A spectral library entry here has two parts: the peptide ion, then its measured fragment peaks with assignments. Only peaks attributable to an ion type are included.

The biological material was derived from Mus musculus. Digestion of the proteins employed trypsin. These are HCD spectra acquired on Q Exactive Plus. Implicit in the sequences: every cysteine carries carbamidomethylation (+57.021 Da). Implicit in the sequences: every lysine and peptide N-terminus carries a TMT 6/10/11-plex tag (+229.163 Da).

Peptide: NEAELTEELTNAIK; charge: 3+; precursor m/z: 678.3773
102.055 ... 22 [imm E]
197.128 ... 16 [internal LT-H2O]
203.102 ... 6 [internal TE-CO]
213.087 ... 8 [internal TE-H2O]
215.139 ... 11 [internal LT]
216.097 ... 12 [internal TN]
230.170 ... 33 [cleaved tag]
231.097 ... 13 [internal TE]
241.081 ... 9 [internal EE-H2O]
259.092 ... 15 [internal EE]
287.134 ... 10 [internal TNA]
360.139 ... 8 [internal TEE]
376.275 ... 100 [y1]
473.255 ... 15 [b2]
489.359 ... 67 [y2]
544.292 ... 19 [b3]
560.395 ... 26 [y3]
645.339 ... 7 [a4]
657.412 ... 6 [y4-NH3]
673.334 ... 69 [b4]
674.437 ... 25 [y4]
775.485 ... 20 [y5]
786.416 ... 36 [b5]
869.453 ... 16 [b6-H2O]
887.464 ... 17 [b6]
998.495 ... 6 [b7-H2O]
1016.507 ... 18 [b7]
1145.549 ... 23 [b8]
Estimated probability: 99%